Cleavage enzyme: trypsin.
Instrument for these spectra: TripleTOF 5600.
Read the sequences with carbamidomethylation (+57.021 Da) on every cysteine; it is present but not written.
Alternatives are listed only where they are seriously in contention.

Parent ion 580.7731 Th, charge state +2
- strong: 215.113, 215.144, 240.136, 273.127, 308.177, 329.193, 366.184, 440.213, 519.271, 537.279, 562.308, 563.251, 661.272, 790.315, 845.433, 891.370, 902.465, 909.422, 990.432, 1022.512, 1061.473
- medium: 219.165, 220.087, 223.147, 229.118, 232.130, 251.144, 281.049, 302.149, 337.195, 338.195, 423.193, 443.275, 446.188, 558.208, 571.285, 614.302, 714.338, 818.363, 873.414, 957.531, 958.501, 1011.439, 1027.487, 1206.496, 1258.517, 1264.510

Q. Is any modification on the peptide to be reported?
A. No, none.

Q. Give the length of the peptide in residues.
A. Residue count: 11.

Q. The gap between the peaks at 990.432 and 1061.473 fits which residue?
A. A difference of 71.041 is observed; it matches alanine (A), residue mass 71.037.

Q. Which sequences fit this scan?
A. VAVTEGCDPGR (confidence 99%)

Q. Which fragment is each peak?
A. 215.113 (y_2-NH3), 329.193 (y_3), 446.188 (y_8++), 661.272 (y_6), 790.315 (y_7), 891.370 (y_8), 990.432 (y_9), 1061.473 (y_10)

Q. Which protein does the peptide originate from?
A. Filamin A (flna, A0A8C7P4Z3), residues 1278 to 1288 (other genes whose proteins hold it: 1).